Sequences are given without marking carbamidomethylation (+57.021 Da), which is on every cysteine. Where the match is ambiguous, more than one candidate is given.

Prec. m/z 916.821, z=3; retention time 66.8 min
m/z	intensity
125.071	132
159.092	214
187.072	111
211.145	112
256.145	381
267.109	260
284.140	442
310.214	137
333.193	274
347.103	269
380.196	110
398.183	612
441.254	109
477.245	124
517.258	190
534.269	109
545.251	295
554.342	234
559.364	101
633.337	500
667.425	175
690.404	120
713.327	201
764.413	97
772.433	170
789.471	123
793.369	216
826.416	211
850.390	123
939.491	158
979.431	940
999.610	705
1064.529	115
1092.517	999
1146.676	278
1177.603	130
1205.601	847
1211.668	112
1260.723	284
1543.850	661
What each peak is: y(2) at 333.193, y(4) at 559.364, y(5) at 690.404, y(6) at 789.471, y(8) at 999.610, y(9) at 1146.676, y(10) at 1260.723, y(12) at 1543.850, y(12)^2 at 772.433, b(2) at 267.109, b(4) at 477.245, b(5) at 534.269, b(6) at 633.337, b(7) at 793.369, b(8) at 850.390, b(9) at 979.431, b(10) at 1092.517, b(11) at 1205.601, a(10) at 1064.529, a(11) at 1177.603, int. GQ[+0.9840] at 187.072, int. PI at 211.145, int. PW-CO at 256.145, int. PW at 284.140, int. PLV at 310.214, int. CGQ[+0.9840] at 347.103, int. PWN at 398.183, int. PLVM at 441.254, int. PWNF at 545.251, int. PLVML at 554.342, int. PLVMLI at 667.425, W immonium at 159.092
Possible identities:
  HEPIGVCGQ[+0.9840]IIPWNFPLVMLIWK: 99%
Molecular formula: C132H198N30O30S2
Monoisotopic mass: 2747.4332 Da
Explained intensity: 89%

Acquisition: The sample comes from Homo sapiens. Sample conditions: material: lens fiber cells; extract: urea-insoluble fraction; lens region: inner nucleus. For digestion, trypsin was used. Instrument = Q Exactive; fragmentation = HCD.